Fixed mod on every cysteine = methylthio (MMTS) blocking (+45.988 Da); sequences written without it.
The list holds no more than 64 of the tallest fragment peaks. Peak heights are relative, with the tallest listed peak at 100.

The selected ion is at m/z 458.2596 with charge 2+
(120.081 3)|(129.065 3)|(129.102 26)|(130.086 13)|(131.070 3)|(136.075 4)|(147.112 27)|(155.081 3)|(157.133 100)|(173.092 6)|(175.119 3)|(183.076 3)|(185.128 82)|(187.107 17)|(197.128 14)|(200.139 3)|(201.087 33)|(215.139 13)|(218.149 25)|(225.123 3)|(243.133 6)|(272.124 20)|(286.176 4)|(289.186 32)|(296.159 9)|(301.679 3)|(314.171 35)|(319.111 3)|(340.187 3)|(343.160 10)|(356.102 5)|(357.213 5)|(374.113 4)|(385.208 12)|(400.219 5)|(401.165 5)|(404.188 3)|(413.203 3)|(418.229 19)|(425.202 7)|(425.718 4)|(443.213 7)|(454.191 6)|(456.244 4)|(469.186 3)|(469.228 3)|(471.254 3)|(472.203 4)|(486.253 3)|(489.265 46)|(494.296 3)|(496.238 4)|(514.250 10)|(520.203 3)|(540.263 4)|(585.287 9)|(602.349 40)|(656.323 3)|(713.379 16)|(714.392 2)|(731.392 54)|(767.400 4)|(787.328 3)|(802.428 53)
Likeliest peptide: LAEIAEAAK
Probability: 99%
Next best: none found
Mods: none
Elemental formula: C40H70N10O14
Calculated monoisotopic mass: 914.5073 Da
Intensity explained: 81%
Backbone bonds with an ion: 8 of 8
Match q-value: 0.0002
Interpreted peaks: 129.102 [y1-H2O] | 130.086 [y1-NH3] | 147.112 [y1] | 157.133 [a2] | 173.092 [internal-AE-CO] | 183.076 [internal-AE-H2O] | 185.128 [b2] | 200.139 [y2-H2O] | 201.087 [internal-AE] | 215.139 [internal-EI-CO] | 218.149 [y2] | 225.123 [internal-EI-H2O] | 243.133 [internal-EI] | 272.124 [internal-AEA] | 286.176 [a3] | 289.186 [y3] | 296.159 [b3-H2O] | 301.679 [y6++] | 314.171 [b3] | 343.160 [internal-AEAA] | 385.208 [internal-AEIA] | 400.219 [y4-H2O] | 418.229 [y4] | 443.213 [internal-EIAE] | 471.254 [y5-H2O] | 489.265 [y5] | 602.349 [y6] | 713.379 [y7-H2O] | 731.392 [y7] | 802.428 [y8]

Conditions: organism=Marchantia polymorpha. Digestion protease: trypsin. Instrument and fragmentation method: Orbitrap Exploris 480, HCD.